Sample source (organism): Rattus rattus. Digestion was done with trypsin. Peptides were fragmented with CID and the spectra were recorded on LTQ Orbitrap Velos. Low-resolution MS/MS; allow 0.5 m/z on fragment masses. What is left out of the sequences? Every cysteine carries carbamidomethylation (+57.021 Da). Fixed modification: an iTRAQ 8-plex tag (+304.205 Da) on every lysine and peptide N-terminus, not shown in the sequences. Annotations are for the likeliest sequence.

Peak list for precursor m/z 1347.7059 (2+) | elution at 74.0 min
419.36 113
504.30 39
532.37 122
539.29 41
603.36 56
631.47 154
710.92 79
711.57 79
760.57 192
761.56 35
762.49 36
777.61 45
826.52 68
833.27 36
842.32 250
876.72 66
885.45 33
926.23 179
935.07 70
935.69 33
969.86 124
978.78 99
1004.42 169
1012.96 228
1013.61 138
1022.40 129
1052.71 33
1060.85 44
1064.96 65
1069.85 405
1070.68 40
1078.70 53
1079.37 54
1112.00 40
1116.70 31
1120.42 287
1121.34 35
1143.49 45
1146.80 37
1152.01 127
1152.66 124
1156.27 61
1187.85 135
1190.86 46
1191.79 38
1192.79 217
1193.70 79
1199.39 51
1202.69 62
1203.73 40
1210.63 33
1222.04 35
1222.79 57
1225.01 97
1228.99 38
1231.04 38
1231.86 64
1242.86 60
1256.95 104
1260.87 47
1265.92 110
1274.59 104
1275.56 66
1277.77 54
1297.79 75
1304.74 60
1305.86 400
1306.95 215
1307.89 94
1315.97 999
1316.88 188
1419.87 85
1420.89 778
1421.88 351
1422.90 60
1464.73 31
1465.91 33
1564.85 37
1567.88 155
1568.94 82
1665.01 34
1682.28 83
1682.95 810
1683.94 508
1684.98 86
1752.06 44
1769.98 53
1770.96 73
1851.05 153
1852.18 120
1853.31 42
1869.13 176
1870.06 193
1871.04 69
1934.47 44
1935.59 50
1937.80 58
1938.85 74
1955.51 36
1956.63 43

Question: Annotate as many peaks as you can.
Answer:
y5	539.29
y8	826.52
y12	1274.59
b1	419.36
b2	532.37
b3	631.47
b4	760.57
b5	1192.79
b6	1305.86
b7	1420.89
b8	1567.88
b9	1682.95
b10	1769.98
b11	1869.13
b12^2	978.78
b16^2	1187.85
b9-H2O	1665.01
b10-H2O	1752.06
b11-H2O	1851.05
b14-H2O^2	1069.85
a2	504.30
a3	603.36
a6	1277.77
b4 M+1	761.56
b5 M+1	1193.70
y12 M+1	1275.56
b6 M+1	1306.95
b7 M+1	1421.88
b8 M+1	1568.94
b9 M+1	1683.94
b11-H2O M+1	1852.18
b11 M+1	1870.06

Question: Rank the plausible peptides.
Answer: NIVEKIDFDSVSSIM[Oxidation]ASSQ (99%)

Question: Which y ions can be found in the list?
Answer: y5, y8 and y12.

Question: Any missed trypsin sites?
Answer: The count is 1, after K5.

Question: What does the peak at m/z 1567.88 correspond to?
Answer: m/z 1567.88 is labelled b8, which refers to the first 8 residues (NIVEKIDF), charge 1+.

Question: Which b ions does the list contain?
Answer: b1, b2, b3, b4, b5, b6, b7, b8, b9, b10, b11, b12 and b16.